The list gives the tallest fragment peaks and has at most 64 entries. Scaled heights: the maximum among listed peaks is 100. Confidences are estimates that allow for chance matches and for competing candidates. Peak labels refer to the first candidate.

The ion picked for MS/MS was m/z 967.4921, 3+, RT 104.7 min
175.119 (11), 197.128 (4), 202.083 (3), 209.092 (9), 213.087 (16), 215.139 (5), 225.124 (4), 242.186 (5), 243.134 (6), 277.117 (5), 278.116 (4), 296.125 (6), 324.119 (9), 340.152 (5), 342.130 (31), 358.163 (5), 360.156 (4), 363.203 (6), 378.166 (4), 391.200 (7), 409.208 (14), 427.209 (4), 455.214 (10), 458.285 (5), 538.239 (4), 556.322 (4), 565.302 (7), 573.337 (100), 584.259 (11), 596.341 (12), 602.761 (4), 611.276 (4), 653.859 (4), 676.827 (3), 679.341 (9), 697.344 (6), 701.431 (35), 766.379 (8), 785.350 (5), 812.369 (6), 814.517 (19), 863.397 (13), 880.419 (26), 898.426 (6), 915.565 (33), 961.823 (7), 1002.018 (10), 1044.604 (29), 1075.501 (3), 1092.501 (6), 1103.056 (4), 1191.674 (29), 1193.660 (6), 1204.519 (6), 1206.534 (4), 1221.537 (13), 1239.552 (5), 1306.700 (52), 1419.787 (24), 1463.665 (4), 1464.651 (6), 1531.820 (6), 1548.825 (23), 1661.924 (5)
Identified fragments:
  175.119 y1+ +R
  573.337 y5+
  701.431 y6+ +K
  814.517 y7+ +L
  915.565 y8+ +T
  458.285 y8++
  1044.604 y9+ +E
  1191.674 y10+ +F
  596.341 y10++
  1306.700 y11+ +D
  653.859 y11++
  1419.787 y12+ +I
  1548.825 y13+ +E
  1661.924 y14+ +I
  1002.018 y17++ +PDE
  342.130 b3+ +EPS[Formyl]
  455.214 b4+ +L
  697.344 b6+ +KN
  898.426 b8+ +SN
  1239.552 b11+ +PDE
  676.827 b12++ +I
  209.092 b2-H2O+
  324.119 b3-H2O+
  565.302 b5-H2O+
  679.341 b6-H2O+
  766.379 b7-H2O+
  880.419 b8-H2O+
  1092.501 b10-H2O+
  1221.537 b11-H2O+
  611.276 b11-H2O++
  1463.665 b13-H2O+
  1464.651 b13-NH3+
  961.823 parent-NH3+++
  197.128 int(TL-H2O)
  202.083 int(NS)
  213.087 int(PS[Formyl])
  215.139 int(TL)
  225.124 int(EI-H2O)
  242.186 int(LK)
  243.134 int(EI)
  277.117 int(FE)
  340.152 int(DEI-H2O)
  358.163 int(DEI)
  360.156 int(FET-H2O)
  378.166 int(FET)
  584.259 int(PDEIE)
Sequences that fit:
* EPS[Formyl]LKNSNPDEIEIDFETLKPSTLR (confidence 65%)
* [Formyl]-EPSLKNSNPDEIEIDFETLKPSTLR (confidence 25%)
Organism: Homo sapiens; Neutral mass: 2899.454 Da

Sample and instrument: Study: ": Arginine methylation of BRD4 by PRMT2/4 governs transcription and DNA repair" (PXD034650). The biological material was derived from Homo sapiens. The study asks how PRMT2/4-mediated arginine methylation regulates BRD4 in transcription and DNA repair. Myc-BRD4 expressed in HEK293T cells was immunoprecipitated, gel-separated and digested to map arginine methylation sites by LC-MS/MS. Conditions of this sample: strain: HEK293T; material: Myc-BRD4 immunoprecipitate gel band; genotype: overexpression of Myc-BRD4. The sample was digested using trypsin. Measured on Orbitrap Fusion Lumos (HCD).